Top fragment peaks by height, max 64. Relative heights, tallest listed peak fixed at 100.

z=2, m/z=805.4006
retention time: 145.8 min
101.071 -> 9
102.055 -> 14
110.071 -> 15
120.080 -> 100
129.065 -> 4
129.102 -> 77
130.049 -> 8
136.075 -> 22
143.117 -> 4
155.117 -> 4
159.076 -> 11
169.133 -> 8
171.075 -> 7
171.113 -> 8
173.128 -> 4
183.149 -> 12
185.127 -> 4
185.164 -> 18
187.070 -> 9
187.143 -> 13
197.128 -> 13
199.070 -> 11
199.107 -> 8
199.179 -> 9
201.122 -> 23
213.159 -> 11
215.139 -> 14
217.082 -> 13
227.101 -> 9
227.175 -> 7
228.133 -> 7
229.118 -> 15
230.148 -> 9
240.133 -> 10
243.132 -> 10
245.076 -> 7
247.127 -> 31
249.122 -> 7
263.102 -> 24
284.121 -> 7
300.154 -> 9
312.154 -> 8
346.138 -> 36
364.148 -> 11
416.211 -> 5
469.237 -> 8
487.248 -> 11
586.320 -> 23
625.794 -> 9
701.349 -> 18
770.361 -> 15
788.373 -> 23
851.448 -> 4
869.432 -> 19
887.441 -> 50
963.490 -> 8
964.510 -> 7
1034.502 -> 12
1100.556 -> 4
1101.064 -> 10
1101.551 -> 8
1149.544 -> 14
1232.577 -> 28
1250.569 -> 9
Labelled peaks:
247.13: y2
187.07: b2
416.21: b4
487.25: b5
586.32: b6
788.37: b8
887.44: b9
1034.50: b10
1149.54: b11
625.79: b12²⁺
229.12: y2-H2O
469.24: b5-H2O
770.36: b8-H2O
869.43: b9-H2O
1232.58: b12-H2O
159.08: a2
143.12: AV-CO internal
171.11: AV internal
187.14: TI-CO internal
197.13: TI-H2O internal
199.07: DT-H2O internal
199.18: IL-CO internal
215.14: TI internal
217.08: DT internal
227.18: IL internal
230.15: TK internal
263.10: FD internal
346.14: FDT-H2O internal
364.15: FDT internal
120.08: imm F
Possible identities:
#1 DATKAVDSVFDTILD, 99%
Mods: none | Formula: C70H112N16O27 | Precursor mass error: -1.0 ppm | Cleavages seen: 10 of 14 | Taxon: Bacillus subtilis | Neutral mass: 1608.787 Da | Termini: one end was not made by the enzyme | Residues whose order the peaks leave open: D1-A2, T3-K4, D7-S8, L14-D15

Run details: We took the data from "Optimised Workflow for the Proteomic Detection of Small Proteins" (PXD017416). This sample is of Bacillus subtilis subsp. subtilis str. 168 origin. Proteins were subjected to digestion with trypsin. For these spectra the fragmentation method was HCD.